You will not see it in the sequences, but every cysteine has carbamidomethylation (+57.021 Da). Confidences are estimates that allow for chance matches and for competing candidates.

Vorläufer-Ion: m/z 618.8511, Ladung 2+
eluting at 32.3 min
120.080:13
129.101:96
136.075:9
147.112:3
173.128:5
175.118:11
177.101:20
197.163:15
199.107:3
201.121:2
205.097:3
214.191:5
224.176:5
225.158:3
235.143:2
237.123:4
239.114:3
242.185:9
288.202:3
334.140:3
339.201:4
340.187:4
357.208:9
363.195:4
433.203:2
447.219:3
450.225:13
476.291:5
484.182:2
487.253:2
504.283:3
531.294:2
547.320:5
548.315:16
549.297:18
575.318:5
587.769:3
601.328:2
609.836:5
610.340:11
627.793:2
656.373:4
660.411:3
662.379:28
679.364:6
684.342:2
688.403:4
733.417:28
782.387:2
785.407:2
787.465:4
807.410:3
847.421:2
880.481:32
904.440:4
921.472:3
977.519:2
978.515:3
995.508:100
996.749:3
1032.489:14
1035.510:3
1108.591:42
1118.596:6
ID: KIDFALVSSTR
Match probability: 99%
Molecular formula: C55H93N15O17; Theoretical neutral mass: 1235.6874 Da; Precursor mass error: +0.2 ppm; Observed mass: 1235.688 Da; Residues whose order the peaks leave open: S9-T10
Fragment ions:
120.080:13 "immonium F"
129.101:96 "?"
136.075:9 "?"
147.112:3 "?"
173.128:5 "?"
175.118:11 "y_1"
177.101:20 "?"
197.163:15 "?"
199.107:3 "?"
201.121:2 "?"
205.097:3 "?"
214.191:5 "a_2"
224.176:5 "b_2-H2O"
225.158:3 "b_2-NH3"
235.143:2 "?"
237.123:4 "?"
239.114:3 "?"
242.185:9 "b_2"
288.202:3 "?"
334.140:3 "internal DFA"
339.201:4 "b_3-H2O"
340.187:4 "b_3-NH3"
357.208:9 "b_3"
363.195:4 "y_3"
433.203:2 "y_4-NH3"
447.219:3 "internal IDFA"
450.225:13 "y_4"
476.291:5 "?"
484.182:2 "?"
487.253:2 "b_4-NH3"
504.283:3 "b_4"
531.294:2 "?"
547.320:5 "a_5"
548.315:16 "?"
549.297:18 "y_5"
575.318:5 "b_5"
587.769:3 "?"
601.328:2 "?"
609.836:5 "precursor-H2O++"
610.340:11 "precursor-NH3++"
627.793:2 "?"
656.373:4 "?"
660.411:3 "?"
662.379:28 "y_6"
679.364:6 "?"
684.342:2 "?"
688.403:4 "b_6"
733.417:28 "y_7"
782.387:2 "?"
785.407:2 "?"
787.465:4 "b_7"
807.410:3 "?"
847.421:2 "?"
880.481:32 "y_8"
904.440:4 "?"
921.472:3 "?"
977.519:2 "?"
978.515:3 "?"
995.508:100 "y_9"
996.749:3 "?"
1032.489:14 "?"
1035.510:3 "?"
1108.591:42 "y_10"
1118.596:6 "?"

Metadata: The digestion used trypsin. The spectra come from Orbitrap Exploris 480, and fragmentation was by HCD.